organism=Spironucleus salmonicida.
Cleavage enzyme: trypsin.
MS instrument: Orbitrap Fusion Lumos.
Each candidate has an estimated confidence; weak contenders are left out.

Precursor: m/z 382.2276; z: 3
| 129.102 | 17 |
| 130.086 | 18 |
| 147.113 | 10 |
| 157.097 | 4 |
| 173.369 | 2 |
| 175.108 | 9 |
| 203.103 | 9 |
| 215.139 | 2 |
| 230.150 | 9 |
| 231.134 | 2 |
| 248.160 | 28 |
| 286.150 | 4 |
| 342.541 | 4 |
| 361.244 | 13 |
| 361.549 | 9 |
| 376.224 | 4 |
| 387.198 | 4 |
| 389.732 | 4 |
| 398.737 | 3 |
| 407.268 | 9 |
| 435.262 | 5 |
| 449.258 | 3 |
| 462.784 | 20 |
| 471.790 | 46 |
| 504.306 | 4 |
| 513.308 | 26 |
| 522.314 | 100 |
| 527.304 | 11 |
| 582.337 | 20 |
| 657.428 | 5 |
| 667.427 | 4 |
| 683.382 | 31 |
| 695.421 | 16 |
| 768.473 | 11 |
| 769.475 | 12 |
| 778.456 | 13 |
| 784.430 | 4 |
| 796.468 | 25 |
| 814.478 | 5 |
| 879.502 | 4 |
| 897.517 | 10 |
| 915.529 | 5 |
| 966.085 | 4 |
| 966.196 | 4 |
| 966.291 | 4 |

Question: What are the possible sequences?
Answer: TTERPAKITK - 99%

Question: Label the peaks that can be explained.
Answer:
m/z 147.113: y1
m/z 248.160: y2
m/z 361.244: y3
m/z 657.428: y6
m/z 407.268: y7^2
m/z 471.790: y8^2
m/z 522.314: y9^2
m/z 203.103: b2
m/z 784.430: b7
m/z 897.517: b8
m/z 449.258: b8^2
m/z 129.102: y1-H2O
m/z 130.086: y1-NH3
m/z 230.150: y2-H2O
m/z 231.134: y2-NH3
m/z 462.784: y8-H2O^2
m/z 513.308: y9-H2O^2
m/z 879.502: b8-H2O
m/z 175.108: a2
m/z 376.224: prec-H2O^3
m/z 215.139: internal-IT
m/z 286.150: internal-ER
m/z 387.198: internal-TER

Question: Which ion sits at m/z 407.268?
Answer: What appears at m/z 407.268 is y7^2, namely the last 7 residues (RPAKITK), charge 2+.